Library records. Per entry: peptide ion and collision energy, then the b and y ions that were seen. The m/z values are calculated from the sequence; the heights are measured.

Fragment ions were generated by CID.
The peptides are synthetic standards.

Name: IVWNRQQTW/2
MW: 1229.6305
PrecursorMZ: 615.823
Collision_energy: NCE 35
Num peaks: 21
205.097 11 y1
213.160 9 b2
306.145 26 y2
335.195 1 b5(2+)
359.685 1 y5(2+)
399.224 7 b6(2+)
399.239 7 b3
434.203 4 y3
463.254 4 b7(2+)
509.746 100 y7(2+)
513.778 56 b8(2+)
559.281 5 y8(2+)
562.262 4 y4
669.383 10 b5
718.363 7 y5
797.442 16 b6
832.406 14 y6
925.500 41 b7
1018.485 31 y7
1026.548 28 b8
1117.554 1 y8

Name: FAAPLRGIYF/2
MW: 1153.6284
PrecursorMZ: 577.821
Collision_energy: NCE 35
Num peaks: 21
219.113 35 b2
290.150 27 b3
328.698 1 b6(2+)
329.150 57 y2
357.208 1 b7(2+)
384.724 1 y6(2+)
387.203 1 b4
442.234 1 y3
495.282 59 b9(2+)
499.255 2 y4
500.287 3 b5
504.287 3 y9(2+)
655.356 5 y5
656.388 11 b6
713.409 2 b7
768.440 4 y6
826.493 94 b8
865.493 100 y7
936.530 52 y8
989.557 32 b9
1007.567 4 y9

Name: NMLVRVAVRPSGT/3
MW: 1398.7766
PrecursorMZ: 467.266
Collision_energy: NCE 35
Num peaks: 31
177.087 1 y2
246.091 14 b2
259.140 1 y5(2+)
264.119 1 y3
307.676 2 b5(2+)
308.674 1 y6(2+)
344.193 1 y7(2+)
357.210 2 b6(2+)
359.175 11 b3
361.172 3 y4
392.729 6 b7(2+)
393.727 1 y8(2+)
442.263 6 b8(2+)
458.243 6 b4
471.778 1 y9(2+)
517.273 3 y5
520.313 5 b9(2+)
521.312 50 y10(2+)
568.840 8 b10(2+)
577.854 100 y11(2+)
612.356 1 b11(2+)
614.344 1 b5
616.341 9 y6
640.866 3 b12(2+)
643.374 7 y12(2+)
687.378 2 y7
713.413 1 b6
784.450 1 b7
786.447 1 y8
883.518 1 b8
942.548 1 y9

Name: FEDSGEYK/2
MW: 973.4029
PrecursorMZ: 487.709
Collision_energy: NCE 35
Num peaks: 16
147.113 1 y1
248.624 1 y4(2+)
277.118 31 b2
292.140 1 y5(2+)
310.176 11 y2
392.145 6 b3
414.175 1 y7(2+)
439.219 1 y3
479.177 8 b4
496.240 3 y4
536.199 1 b5
583.272 11 y5
665.241 6 b6
698.299 100 y6
827.342 11 y7
828.305 4 b7

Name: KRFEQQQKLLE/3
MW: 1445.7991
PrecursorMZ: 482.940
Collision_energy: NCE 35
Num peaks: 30
148.060 18 y1
216.640 1 b3(2+)
261.145 15 y2
281.161 2 b4(2+)
285.203 1 b2
315.695 1 y5(2+)
345.190 5 b5(2+)
374.229 4 y3
379.724 2 y6(2+)
409.219 9 b6(2+)
432.272 2 b3
443.753 2 y7(2+)
473.249 11 b7(2+)
502.324 8 y4
508.275 1 y8(2+)
537.296 22 b8(2+)
561.314 8 b4
581.809 1 y9(2+)
593.838 58 b9(2+)
630.382 10 y5
650.380 100 b10(2+)
659.859 9 y10(2+)
689.373 4 b5
758.441 4 y6
817.432 2 b6
886.499 1 y7
945.490 2 b7
1015.542 1 y8
1073.585 1 b8
1186.669 1 b9

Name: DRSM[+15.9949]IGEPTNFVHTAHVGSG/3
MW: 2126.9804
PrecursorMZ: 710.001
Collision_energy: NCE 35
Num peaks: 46
220.093 1 y3
264.132 1 y6(2+)
272.135 4 b2
310.147 5 b5(2+)
319.161 5 y4
359.167 1 b3
383.186 11 y8(2+)
403.179 3 b7(2+)
432.720 5 y9(2+)
456.220 9 y5
502.229 9 b9(2+)
506.203 6 b4
506.254 6 y10(2+)
527.257 10 y6
559.251 20 b10(2+)
563.275 14 y11(2+)
619.287 11 b5
628.305 39 y7
632.785 33 b11(2+)
662.326 39 y13(2+)
676.308 14 b6
682.319 48 b12(2+)
750.849 26 b13(2+)
765.364 53 y8
801.372 18 b14(2+)
805.351 68 b7
836.891 31 b15(2+)
864.432 26 y9
885.417 2 y17(2+)
902.404 4 b8
905.420 100 b16(2+)
928.933 3 y18(2+)
954.955 13 b17(2+)
983.465 5 b18(2+)
1003.451 18 b9
1006.984 4 y19(2+)
1011.501 9 y10
1117.494 13 b10
1125.544 5 y11
1226.591 2 y12
1264.563 7 b11
1323.644 2 y13
1363.631 9 b12
1500.690 1 b13
1509.708 1 y15
1601.738 1 b14

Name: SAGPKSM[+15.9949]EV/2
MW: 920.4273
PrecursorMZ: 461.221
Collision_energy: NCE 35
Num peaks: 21
159.076 16 b2
216.098 9 b3
221.126 1 b5(2+)
247.129 12 y2
264.642 1 b6(2+)
305.149 1 y5(2+)
313.151 1 b4
338.160 1 b7(2+)
353.676 5 y6(2+)
382.186 100 y7(2+)
402.681 60 b8(2+)
417.705 6 y8(2+)
441.246 3 b5
481.196 2 y4
528.278 2 b6
609.291 2 y5
675.313 46 b7
706.344 14 y6
763.365 45 y7
804.356 40 b8
834.403 1 y8

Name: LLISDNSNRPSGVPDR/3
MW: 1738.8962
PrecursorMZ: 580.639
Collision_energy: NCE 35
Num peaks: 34
175.119 1 y1
194.103 1 y3(2+)
227.175 10 b2
272.148 1 y5(2+)
290.146 1 y2
340.259 3 b3
364.190 1 y7(2+)
387.199 1 y3
427.292 1 b4
442.241 1 y8(2+)
486.267 1 y4
499.262 6 y9(2+)
507.272 3 b9(2+)
542.778 7 y10(2+)
599.315 1 b11(2+)
599.800 7 y11(2+)
627.826 1 b12(2+)
630.321 1 y6
656.361 1 b6
657.313 9 y12(2+)
677.360 1 b13(2+)
700.829 47 y13(2+)
725.886 1 b14(2+)
727.373 4 y7
743.393 1 b7
757.371 100 y14(2+)
783.400 2 b15(2+)
813.913 4 y15(2+)
857.436 1 b8
883.474 1 y8
997.517 1 y9
1013.537 1 b9
1197.622 1 b11
1353.712 1 b13

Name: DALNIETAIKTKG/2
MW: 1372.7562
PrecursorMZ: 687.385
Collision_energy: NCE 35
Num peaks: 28
187.071 1 b2
204.134 3 y2
300.155 14 b3
305.182 19 y3
309.203 1 y6(2+)
414.198 34 b4
424.248 2 y8(2+)
433.277 43 y4
527.282 33 b5
535.298 1 b10(2+)
537.811 37 y10(2+)
546.361 27 y5
585.822 10 b11(2+)
594.353 50 y11(2+)
617.398 19 y6
629.872 59 y12(2+)
649.869 6 b12(2+)
656.325 18 b6
718.446 49 y7
757.373 7 b7
828.410 27 b8
847.488 100 y8
941.494 30 b9
960.572 43 y9
1069.589 3 b10
1074.615 39 y10
1170.636 25 b11
1187.699 3 y11

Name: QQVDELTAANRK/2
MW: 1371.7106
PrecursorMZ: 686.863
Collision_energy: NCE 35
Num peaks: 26
257.124 11 b2
303.214 10 y2
356.193 13 b3
387.235 3 y7(2+)
417.257 29 y3
451.756 62 y8(2+)
471.220 16 b4
488.294 51 y4
509.270 25 y9(2+)
558.804 19 y10(2+)
559.331 81 y5
600.262 12 b5
613.810 98 b11(2+)
622.833 24 y11(2+)
660.379 100 y6
713.346 8 b6
773.463 59 y7
814.394 7 b7
885.431 12 b8
902.505 89 y8
956.468 7 b9
1017.532 51 y9
1070.511 4 b10
1116.601 54 y10
1226.612 5 b11
1244.659 4 y11

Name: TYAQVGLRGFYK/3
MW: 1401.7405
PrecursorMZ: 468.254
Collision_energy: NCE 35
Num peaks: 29
147.113 1 y1
155.592 1 y2(2+)
229.126 1 y3(2+)
257.637 1 y4(2+)
265.118 100 b2
310.176 2 y2
335.687 1 y5(2+)
336.155 11 b3
392.229 2 y6(2+)
420.740 25 y7(2+)
445.248 3 b8(2+)
457.245 4 y3
470.274 1 y8(2+)
514.266 3 y4
534.303 52 y9(2+)
547.293 2 b10(2+)
563.282 4 b5
620.304 1 b6
628.825 1 b11(2+)
651.354 88 y11(2+)
670.367 1 y5
733.388 1 b7
783.451 1 y6
840.473 2 y7
889.489 1 b8
939.541 1 y8
946.510 1 b9
1093.579 1 b10
1138.637 1 y10

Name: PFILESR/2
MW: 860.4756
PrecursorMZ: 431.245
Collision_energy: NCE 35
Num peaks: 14
175.119 1 y1
245.128 52 b2
252.642 1 y4(2+)
262.151 26 y2
309.184 1 y5(2+)
358.213 23 b3
382.719 1 y6(2+)
391.194 17 y3
471.297 5 b4
504.278 51 y4
600.339 11 b5
617.362 100 y5
687.371 1 b6
764.430 18 y6

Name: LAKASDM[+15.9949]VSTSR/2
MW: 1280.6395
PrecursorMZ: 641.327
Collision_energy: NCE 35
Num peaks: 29
185.128 1 b2
262.151 6 y2
313.223 9 b3
348.671 1 y6(2+)
363.199 12 y3
367.181 2 b7(2+)
384.261 29 b4
406.184 1 y7(2+)
416.715 1 b8(2+)
450.231 16 y4
460.231 1 b9(2+)
471.293 8 b5
485.219 4 y9(2+)
510.755 2 b10(2+)
549.266 100 y10(2+)
549.299 100 y5
554.271 1 b11(2+)
584.785 27 y11(2+)
586.320 85 b6
696.334 100 y6
733.355 6 b7
811.361 20 y7
832.423 7 b8
898.393 65 y8
919.455 8 b9
969.431 87 y9
1020.503 5 b10
1097.526 6 y10
1107.535 5 b11